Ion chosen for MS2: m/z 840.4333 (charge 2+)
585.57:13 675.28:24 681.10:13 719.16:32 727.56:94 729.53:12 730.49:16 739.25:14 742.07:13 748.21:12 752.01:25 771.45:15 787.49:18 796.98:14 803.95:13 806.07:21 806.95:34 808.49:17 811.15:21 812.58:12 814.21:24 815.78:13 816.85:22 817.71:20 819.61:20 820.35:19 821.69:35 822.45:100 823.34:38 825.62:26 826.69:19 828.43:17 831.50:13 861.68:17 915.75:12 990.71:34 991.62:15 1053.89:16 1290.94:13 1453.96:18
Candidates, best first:
1. IIYGGSVNGANSSELAK, 90%
PTMs: none
Calculated mass: 1678.8526 Da
Share of listed intensity explained: 29%
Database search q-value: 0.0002
Stretches of unproven order: G4-V7, N8-G9, A10-K17
Fragment matches:
727.56 → y15++
730.49 → y7-H2O
787.49 → b8-NH3
819.61 → y8
831.50 → parent-H2O++
861.68 → b9
915.75 → b10-NH3
990.71 → y10
991.62 → y10 M+1
1290.94 → y14
1453.96 → y15

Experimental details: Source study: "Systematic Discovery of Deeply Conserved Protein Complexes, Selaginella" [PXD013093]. The sample analysed here came from Selaginella moellendorffii. Sample details: run type: fraction series; material: green tissue; extract: native protein extract, size exclusion chromatography; fraction: SEC fraction 03. Proteolysis: trypsin. Which instrument? Orbitrap Fusion Lumos. Fragment masses are of low resolution, good to about 0.5 m/z.